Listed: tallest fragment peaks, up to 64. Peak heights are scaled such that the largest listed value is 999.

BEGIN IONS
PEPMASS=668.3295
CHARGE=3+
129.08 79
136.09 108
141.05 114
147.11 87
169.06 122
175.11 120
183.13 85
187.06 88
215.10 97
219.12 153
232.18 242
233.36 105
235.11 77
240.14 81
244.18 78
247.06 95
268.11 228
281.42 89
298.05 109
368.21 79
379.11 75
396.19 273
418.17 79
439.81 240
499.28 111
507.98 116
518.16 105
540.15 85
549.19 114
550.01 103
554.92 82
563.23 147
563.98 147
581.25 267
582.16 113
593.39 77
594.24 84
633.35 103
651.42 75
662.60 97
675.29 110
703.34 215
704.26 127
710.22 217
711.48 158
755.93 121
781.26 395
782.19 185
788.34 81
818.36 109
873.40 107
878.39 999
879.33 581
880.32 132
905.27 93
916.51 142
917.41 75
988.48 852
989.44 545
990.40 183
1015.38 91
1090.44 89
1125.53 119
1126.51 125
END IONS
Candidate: (-nh3)-QRQPPLLGDHPAEYGEGR
Assignment confidence: almost certain
Modified residues: ammonia loss on the N-terminus; Formula: C87H131N27O28; Error: +0.5 ppm; Explained intensity: 66%; Protein's organism: Rattus norvegicus; Residues whose order the peaks leave open: Q1-R2, P5-L6, G15-E16
Marked peaks: 175.11 -> y1 | 232.18 -> y2 | 418.17 -> y4 | 581.25 -> y5 | 710.22 -> y6 | 781.26 -> y7 | 878.39 -> y8 | 439.81 -> y8++ | 1015.38 -> y9 | 594.24 -> y11++ | 755.93 -> y14++ | 268.11 -> b2 | 396.19 -> b3 | 247.06 -> b4++ | 703.34 -> b6 | 873.40 -> b8 | 988.48 -> b9 | 1125.53 -> b10 | 215.10 -> y2-NH3 | 379.11 -> b3-NH3 | 240.14 -> a2 | 368.21 -> a3 | 563.23 -> b10++ or y5-H2O | 662.60 -> prec-H2O+++ | 136.09 -> Y immonium | 582.16 -> y5 isotope | 704.26 -> b6 isotope | 782.19 -> y7 isotope | 879.33 -> y8 isotope | 989.44 -> b9 isotope

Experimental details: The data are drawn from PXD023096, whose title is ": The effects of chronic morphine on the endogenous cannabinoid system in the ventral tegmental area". The sample derives from Rattus norvegicus. Recorded for this sample: strain: Sprague Dawley; material: ventral tegmental area tissue; extract: RIPA lysate, SDS-PAGE in-gel trypsin digest. The experiment used Orbitrap Fusion Lumos as its mass spectrometer. Fragment tolerance: 0.5 m/z.